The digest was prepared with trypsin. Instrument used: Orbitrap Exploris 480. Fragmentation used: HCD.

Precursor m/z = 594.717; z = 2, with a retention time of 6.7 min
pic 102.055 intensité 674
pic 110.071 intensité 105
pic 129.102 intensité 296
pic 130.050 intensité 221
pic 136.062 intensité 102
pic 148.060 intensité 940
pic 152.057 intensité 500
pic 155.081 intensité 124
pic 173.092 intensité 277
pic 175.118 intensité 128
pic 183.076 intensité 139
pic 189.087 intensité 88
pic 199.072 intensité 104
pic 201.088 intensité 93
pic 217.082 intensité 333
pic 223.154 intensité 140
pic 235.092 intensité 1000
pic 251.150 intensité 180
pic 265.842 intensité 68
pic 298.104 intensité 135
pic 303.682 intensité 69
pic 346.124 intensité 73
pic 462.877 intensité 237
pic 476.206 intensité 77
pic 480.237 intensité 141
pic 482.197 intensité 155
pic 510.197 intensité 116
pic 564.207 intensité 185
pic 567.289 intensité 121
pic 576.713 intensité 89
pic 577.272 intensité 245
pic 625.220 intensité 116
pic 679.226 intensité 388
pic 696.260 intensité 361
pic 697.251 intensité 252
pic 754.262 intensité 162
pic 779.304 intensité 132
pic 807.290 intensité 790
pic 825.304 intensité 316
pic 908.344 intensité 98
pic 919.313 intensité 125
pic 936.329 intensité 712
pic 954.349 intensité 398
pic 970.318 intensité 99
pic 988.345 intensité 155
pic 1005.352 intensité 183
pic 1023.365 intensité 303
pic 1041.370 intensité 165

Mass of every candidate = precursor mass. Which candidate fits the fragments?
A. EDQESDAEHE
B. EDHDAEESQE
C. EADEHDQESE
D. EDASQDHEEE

Candidate C.

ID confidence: 99%
Fragment ions: [(102.055, "a1"), (110.071, "immonium H"), (130.050, "y1-H2O"), (148.060, "y1"), (173.092, "a2"), (183.076, "b2-H2O"), (201.088, "b2"), (217.082, "y2-H2O"), (235.092, "y2"), (298.104, "b3-H2O"), (346.124, "y3-H2O"), (510.197, "int. EHDQ"), (564.207, "b5-H2O"), (679.226, "b6-H2O"), (697.251, "b6"), (807.290, "b7-H2O"), (825.304, "b7"), (936.329, "b8-H2O"), (954.349, "b8"), (988.345, "y8"), (1023.365, "b9-H2O"), (1041.370, "b9")]